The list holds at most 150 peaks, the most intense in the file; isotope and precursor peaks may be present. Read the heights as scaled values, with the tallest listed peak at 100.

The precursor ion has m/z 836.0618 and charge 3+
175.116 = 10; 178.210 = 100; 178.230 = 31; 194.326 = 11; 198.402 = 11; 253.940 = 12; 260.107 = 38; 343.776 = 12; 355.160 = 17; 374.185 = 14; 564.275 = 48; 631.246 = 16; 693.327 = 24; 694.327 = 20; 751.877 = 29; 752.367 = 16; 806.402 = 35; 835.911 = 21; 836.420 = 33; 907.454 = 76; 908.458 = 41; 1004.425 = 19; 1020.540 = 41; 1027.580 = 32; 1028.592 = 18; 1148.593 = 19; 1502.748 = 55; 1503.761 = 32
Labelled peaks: 175.116: y1+, 564.275: y4+, 693.327: y5+, 806.402: y6+, 907.454: y7+, 1020.540: y8+, 1148.593: y9+, 1502.748: y12+, 751.877: y12++, 260.107: b2+, 631.246: b5+, 1004.425: b7+, 355.160: int. PQE, 374.185: int. MK[GG], 694.327: y5+ 13C, 908.458: y7+ 13C, 1503.761: y12+ 13C
Peptide call: MQQENMK[GG]PQEQLTLEPYER
Confidence: 99%
Alternative assignments: none found
PTMs: a diglycine remnant of ubiquitin on K7; Molecular formula: C105H168N30O37S2; Theoretical neutral mass: 2505.1628 Da; Error: +0.3 ppm; Share of listed intensity explained: 64%; Bonds covered: 10 of 18; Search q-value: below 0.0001; From protein: rRNA 2'-O-methyltransferase fibrillarin (FBL, P22087); Taxon: Homo sapiens; Precursor neutral mass: 2505.164 Da

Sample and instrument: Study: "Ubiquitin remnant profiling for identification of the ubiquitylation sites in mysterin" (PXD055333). Material from Homo sapiens was analysed. Sample details: strain: HEK293T; material: cells; extract: K-ε-GG ubiquitin remnant peptide enrichment. Peptides were produced with trypsin as the protease. Instrument used: Orbitrap Fusion Lumos. Fragmentation used: HCD.